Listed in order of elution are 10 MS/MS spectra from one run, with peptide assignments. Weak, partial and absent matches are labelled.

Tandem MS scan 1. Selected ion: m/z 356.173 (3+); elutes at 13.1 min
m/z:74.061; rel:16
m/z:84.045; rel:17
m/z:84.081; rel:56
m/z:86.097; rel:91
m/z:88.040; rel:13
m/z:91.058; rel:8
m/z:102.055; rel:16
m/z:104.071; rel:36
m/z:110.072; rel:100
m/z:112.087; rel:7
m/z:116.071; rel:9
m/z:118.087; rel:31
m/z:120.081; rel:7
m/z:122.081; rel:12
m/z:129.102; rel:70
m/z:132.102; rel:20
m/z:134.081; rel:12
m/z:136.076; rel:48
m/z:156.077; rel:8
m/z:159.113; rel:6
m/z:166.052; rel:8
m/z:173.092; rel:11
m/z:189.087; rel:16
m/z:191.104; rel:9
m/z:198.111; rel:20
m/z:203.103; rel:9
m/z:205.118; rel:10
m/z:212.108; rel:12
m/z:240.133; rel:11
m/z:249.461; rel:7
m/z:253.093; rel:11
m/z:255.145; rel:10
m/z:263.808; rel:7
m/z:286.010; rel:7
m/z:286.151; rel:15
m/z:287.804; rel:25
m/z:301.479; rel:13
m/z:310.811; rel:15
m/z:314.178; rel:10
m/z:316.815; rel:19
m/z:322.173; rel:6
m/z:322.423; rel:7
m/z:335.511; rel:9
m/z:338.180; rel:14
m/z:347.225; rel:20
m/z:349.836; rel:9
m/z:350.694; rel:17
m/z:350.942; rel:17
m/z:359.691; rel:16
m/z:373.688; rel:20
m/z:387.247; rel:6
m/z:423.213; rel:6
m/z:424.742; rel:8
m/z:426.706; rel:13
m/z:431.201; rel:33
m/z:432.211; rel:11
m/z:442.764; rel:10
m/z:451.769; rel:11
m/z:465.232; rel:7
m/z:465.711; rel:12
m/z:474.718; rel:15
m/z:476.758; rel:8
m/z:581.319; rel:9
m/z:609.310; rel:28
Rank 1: unassigned

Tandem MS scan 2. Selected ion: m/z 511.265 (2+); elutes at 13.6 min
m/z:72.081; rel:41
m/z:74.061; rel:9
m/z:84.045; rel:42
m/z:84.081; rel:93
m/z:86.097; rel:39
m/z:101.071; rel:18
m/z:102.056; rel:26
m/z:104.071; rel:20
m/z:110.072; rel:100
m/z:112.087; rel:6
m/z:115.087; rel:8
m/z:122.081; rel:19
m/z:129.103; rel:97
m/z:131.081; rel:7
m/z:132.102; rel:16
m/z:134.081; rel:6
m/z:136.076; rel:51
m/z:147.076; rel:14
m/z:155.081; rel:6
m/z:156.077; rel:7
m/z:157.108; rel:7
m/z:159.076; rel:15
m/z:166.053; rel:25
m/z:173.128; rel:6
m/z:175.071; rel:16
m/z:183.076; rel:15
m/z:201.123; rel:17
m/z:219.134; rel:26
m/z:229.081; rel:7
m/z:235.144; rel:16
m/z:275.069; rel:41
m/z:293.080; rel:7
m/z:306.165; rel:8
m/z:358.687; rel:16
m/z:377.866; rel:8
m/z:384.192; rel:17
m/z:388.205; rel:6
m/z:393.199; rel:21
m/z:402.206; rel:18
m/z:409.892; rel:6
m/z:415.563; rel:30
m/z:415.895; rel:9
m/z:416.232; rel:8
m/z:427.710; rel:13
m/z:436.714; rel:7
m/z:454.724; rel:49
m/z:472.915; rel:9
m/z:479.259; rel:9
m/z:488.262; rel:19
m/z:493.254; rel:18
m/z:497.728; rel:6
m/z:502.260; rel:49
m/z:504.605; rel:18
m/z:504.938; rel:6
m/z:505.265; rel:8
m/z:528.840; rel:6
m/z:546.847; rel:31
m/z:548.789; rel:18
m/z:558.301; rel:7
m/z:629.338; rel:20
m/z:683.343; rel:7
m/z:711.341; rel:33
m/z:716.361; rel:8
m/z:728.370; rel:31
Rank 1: RESGKASSSL (confidence 70%)
Annotation:
ion	m/z
imm E-H2O	84.045
imm K-NH3	84.081
imm L/I	86.097
imm E	102.056
imm R-NH3	112.087
y(1)	132.102
y(2)-H2O	201.123
y(2)	219.134
y(3)	306.165
b(7)(2+)	358.687
y(4)	393.199
b(8)(2+)	402.206
b(9)-H2O(2+)	436.714
p-H2O(2+)	502.260
b(5)	558.301
b(6)	629.338
b(7)	716.361

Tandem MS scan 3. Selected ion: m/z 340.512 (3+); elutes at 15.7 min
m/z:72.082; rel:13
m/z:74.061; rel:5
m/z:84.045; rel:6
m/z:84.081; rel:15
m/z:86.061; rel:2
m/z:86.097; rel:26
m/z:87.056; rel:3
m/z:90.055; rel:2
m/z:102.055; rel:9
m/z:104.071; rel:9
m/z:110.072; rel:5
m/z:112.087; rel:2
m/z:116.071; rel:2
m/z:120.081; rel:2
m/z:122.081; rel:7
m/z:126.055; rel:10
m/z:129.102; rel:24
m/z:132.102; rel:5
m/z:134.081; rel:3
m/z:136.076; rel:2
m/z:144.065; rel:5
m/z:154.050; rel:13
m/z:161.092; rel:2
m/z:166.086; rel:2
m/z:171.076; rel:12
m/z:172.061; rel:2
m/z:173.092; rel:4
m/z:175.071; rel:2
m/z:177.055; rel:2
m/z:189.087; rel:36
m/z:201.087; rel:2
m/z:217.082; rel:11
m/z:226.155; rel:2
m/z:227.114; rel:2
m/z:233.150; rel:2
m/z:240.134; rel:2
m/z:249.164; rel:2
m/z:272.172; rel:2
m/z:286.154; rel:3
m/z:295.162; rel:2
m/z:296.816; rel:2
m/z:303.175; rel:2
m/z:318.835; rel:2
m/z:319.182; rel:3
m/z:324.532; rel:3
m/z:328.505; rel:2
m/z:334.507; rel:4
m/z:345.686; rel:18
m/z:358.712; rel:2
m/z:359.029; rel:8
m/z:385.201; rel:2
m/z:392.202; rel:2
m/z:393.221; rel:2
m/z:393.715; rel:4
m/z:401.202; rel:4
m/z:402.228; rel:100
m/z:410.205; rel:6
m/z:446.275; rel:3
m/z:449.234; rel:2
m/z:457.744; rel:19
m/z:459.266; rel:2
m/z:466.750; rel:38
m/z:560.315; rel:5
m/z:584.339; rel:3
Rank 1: SEIM(ox)PRALS (confidence 95%)
Annotation:
ion	m/z
imm E-H2O	84.045
imm L/I	86.097
imm E	102.055
imm R-NH3	112.087
a(2)	189.087
b(2)	217.082
p-CH4SO(3+)	319.182
p-H2O(3+)	334.507
y(6)(2+)	345.686
y(7)-H2O(2+)	393.221
y(7)-NH3(2+)	393.715
b(7)(2+)	401.202
y(7)(2+)	402.228
y(4)	446.275
b(8)-NH3(2+)	449.234
b(8)(2+)	457.744
y(8)(2+)	466.750

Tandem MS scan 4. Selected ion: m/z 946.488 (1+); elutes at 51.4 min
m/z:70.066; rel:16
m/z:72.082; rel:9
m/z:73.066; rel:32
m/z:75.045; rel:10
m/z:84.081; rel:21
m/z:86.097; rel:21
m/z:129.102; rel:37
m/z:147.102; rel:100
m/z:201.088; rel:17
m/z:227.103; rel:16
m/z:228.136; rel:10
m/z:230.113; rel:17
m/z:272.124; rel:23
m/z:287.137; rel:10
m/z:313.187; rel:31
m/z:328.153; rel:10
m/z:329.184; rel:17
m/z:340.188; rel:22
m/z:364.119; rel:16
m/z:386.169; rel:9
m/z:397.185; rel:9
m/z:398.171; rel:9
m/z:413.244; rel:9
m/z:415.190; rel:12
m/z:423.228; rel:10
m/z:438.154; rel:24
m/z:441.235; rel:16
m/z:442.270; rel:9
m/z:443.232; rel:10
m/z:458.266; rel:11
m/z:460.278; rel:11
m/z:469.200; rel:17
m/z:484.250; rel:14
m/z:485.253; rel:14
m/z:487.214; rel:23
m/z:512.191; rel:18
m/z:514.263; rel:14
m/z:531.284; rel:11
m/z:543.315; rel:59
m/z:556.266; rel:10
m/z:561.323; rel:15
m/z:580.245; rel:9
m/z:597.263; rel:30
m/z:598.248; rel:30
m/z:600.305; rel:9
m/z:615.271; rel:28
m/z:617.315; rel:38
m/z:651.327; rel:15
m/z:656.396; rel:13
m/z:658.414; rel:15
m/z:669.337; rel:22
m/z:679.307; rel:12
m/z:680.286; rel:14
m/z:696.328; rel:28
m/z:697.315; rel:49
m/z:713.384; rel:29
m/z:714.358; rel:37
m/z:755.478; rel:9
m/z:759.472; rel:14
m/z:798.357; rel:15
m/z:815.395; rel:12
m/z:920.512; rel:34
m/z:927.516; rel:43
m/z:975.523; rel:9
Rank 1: AEANTQVTL (confidence 95%)
Annotation:
ion	m/z
imm V	72.082
imm L/I	86.097
b(2)	201.088
b(3)	272.124
internal ANT	287.137
internal TQV	329.184
b(4)	386.169
y(4)-H2O	442.270
y(4)	460.278
b(5)-H2O	469.200
b(5)	487.214
y(5)-H2O	543.315
y(5)	561.323
b(6)-H2O	597.263
b(6)-NH3	598.248
b(6)	615.271
b(7)-H2O	696.328
b(7)-NH3	697.315
b(8)-NH3	798.357
b(8)	815.395

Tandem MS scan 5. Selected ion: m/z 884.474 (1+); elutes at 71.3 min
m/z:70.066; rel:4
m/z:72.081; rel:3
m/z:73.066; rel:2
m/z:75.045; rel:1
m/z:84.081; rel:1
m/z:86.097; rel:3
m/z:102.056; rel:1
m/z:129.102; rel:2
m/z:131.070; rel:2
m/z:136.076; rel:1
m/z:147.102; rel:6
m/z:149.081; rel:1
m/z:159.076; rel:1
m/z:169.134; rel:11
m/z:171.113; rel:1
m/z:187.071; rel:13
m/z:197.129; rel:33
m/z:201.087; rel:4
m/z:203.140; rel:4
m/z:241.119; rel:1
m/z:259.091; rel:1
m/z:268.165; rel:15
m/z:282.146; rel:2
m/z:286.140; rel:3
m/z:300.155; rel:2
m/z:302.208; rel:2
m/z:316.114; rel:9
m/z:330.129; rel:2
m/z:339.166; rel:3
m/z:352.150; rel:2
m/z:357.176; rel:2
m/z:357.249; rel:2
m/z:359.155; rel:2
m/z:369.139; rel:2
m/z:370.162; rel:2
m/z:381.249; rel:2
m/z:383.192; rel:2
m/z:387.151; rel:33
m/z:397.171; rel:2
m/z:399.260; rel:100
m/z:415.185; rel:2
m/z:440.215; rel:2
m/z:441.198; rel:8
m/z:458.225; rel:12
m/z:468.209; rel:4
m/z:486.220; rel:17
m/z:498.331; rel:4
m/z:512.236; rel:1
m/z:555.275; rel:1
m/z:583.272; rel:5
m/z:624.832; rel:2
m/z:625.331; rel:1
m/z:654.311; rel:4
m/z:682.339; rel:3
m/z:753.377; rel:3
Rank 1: GEEAVPVAL (confidence 95%)
Annotation:
ion	m/z
imm P	70.066
imm V	72.081
imm L/I	86.097
imm E	102.056
a(2)	159.076
internal VP-CO	169.134
internal AV	171.113
b(2)	187.071
internal VP	197.129
internal EA	201.087
y(2)	203.140
internal EE	259.091
internal AVP	268.165
internal EAV-H2O	282.146
internal EAV	300.155
y(3)	302.208
b(3)	316.114
internal EEA	330.129
a(4)	359.155
b(4)-H2O	369.139
y(4)-H2O	381.249
b(4)	387.151
y(4)	399.260
a(5)	458.225
b(5)-H2O	468.209
b(5)	486.220
y(5)	498.331
a(6)	555.275
b(6)	583.272
b(7)	682.339
b(8)	753.377

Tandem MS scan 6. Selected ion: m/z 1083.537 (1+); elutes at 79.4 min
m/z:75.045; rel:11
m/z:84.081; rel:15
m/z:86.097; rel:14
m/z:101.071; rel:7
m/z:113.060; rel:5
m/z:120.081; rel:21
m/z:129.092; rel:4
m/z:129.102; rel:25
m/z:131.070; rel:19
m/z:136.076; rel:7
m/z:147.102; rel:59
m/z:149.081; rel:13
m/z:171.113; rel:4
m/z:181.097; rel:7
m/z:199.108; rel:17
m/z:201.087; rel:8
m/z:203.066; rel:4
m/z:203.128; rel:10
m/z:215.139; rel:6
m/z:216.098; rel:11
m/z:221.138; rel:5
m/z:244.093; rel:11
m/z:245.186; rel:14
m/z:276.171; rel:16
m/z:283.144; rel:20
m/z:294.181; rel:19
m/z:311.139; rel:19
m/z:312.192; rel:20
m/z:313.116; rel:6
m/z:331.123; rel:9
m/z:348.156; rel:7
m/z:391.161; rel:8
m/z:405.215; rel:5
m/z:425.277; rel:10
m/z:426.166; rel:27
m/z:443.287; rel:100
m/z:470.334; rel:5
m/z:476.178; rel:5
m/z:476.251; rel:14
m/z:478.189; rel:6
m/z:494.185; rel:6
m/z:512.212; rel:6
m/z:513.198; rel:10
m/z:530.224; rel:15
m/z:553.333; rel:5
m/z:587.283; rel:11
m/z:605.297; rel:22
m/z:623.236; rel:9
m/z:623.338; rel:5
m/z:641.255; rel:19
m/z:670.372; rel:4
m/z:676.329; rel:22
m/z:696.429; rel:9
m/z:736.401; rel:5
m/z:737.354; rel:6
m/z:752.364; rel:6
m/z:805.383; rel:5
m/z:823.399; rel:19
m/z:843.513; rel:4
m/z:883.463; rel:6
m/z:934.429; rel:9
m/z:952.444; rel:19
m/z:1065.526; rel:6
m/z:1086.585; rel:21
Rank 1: FYDSQPTLI (confidence 95%)
Annotation:
ion	m/z
imm L/I	86.097
imm Q	101.071
imm F	120.081
imm Y	136.076
y(2)	245.186
a(2)	283.144
internal PTL-H2O	294.181
b(2)	311.139
internal PTL	312.192
internal DSQ-H2O	313.116
internal DSQ	331.123
y(4)-H2O	425.277
b(3)	426.166
y(4)	443.287
internal YDSQ	494.185
b(4)	513.198
y(5)-H2O	553.333
b(5)	641.255
b(8)-H2O	934.429
b(8)	952.444
p-H2O	1065.526

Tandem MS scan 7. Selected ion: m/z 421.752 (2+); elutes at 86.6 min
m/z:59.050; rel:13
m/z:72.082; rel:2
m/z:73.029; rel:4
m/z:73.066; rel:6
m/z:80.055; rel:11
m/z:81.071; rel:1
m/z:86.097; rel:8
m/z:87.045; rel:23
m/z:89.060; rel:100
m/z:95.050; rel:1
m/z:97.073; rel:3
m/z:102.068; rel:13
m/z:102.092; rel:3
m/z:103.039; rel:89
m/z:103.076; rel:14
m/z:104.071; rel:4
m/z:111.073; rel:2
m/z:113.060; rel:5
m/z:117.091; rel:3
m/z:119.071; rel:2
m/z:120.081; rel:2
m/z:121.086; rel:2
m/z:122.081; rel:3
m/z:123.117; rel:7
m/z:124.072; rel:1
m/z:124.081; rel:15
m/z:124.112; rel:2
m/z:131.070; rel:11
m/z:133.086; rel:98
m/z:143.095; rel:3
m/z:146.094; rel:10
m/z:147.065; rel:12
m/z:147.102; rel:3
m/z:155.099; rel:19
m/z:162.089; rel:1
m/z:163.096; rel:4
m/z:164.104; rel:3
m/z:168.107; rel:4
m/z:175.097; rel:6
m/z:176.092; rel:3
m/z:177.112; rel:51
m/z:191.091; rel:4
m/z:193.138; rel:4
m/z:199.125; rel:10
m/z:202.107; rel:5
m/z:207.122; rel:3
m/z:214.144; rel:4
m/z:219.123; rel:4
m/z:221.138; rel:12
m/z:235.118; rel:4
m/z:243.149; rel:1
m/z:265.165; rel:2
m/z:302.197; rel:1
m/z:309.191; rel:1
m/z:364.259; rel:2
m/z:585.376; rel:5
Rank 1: no confident match

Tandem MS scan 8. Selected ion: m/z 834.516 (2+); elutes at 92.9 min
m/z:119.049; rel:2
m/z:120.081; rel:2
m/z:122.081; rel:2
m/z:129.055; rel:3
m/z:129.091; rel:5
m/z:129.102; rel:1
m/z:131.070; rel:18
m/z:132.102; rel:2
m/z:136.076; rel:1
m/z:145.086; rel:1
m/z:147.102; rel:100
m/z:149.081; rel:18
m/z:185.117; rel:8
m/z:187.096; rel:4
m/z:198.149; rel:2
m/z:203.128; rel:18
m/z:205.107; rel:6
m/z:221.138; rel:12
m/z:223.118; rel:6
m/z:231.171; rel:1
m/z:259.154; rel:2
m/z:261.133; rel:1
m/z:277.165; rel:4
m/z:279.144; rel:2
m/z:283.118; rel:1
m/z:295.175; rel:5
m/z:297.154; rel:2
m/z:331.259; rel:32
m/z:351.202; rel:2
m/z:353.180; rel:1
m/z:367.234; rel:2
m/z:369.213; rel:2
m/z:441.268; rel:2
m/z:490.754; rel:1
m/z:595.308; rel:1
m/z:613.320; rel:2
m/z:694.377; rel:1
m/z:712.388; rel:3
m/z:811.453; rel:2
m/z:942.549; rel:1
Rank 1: not identified

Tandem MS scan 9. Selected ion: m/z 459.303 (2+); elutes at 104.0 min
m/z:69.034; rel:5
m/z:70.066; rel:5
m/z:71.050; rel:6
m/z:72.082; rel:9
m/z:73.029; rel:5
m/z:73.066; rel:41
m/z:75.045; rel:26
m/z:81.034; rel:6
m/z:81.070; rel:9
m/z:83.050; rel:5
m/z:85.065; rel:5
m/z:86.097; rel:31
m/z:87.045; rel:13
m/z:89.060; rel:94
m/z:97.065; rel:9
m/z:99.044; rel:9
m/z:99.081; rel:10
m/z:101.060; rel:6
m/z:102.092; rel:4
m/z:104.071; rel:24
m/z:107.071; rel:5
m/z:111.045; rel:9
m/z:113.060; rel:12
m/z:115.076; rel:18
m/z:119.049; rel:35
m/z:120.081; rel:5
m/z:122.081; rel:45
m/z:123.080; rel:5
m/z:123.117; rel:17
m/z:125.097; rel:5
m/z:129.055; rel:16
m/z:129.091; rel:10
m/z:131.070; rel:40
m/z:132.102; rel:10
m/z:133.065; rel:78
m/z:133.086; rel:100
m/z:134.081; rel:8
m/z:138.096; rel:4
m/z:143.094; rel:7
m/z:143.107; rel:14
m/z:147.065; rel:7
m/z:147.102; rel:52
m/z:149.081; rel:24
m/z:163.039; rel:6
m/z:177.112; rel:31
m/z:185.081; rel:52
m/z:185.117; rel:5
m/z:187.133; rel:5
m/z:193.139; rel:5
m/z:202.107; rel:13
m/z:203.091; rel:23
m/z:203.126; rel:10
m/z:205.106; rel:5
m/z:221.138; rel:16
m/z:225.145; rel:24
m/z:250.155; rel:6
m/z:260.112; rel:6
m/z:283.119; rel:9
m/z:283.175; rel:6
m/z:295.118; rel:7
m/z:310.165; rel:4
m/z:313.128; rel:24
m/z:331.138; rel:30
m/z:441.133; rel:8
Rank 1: no confident match

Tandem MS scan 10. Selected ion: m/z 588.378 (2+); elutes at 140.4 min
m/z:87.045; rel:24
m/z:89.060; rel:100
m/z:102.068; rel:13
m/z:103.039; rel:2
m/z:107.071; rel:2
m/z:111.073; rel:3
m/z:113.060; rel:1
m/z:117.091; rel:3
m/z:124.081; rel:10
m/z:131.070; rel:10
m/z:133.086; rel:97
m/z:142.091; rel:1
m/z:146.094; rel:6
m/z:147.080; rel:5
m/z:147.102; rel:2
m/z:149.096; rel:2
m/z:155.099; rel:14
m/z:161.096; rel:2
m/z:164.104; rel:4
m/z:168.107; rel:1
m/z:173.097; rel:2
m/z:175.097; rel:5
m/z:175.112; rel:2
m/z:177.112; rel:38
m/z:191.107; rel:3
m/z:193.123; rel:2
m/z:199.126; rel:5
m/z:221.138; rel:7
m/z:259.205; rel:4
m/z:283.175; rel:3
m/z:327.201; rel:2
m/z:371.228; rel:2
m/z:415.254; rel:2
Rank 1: unknown

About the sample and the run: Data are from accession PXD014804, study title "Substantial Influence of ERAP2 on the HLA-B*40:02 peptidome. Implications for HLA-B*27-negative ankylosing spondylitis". Source species: Homo sapiens. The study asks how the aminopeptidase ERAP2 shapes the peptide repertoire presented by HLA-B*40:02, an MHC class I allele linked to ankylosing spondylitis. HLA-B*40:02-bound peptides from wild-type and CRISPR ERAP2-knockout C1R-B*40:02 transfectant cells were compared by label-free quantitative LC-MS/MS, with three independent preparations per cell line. The sample: strain: HMy2.C1R transfected with HLA-B*40:02; material: B lymphoblastoid cells; extract: HLA class I-bound peptides (W6/32 immunoaffinity, acid elution). No protease was used to prepare these peptides. The fragmentation method was HCD, and the measurements were made on Q Exactive.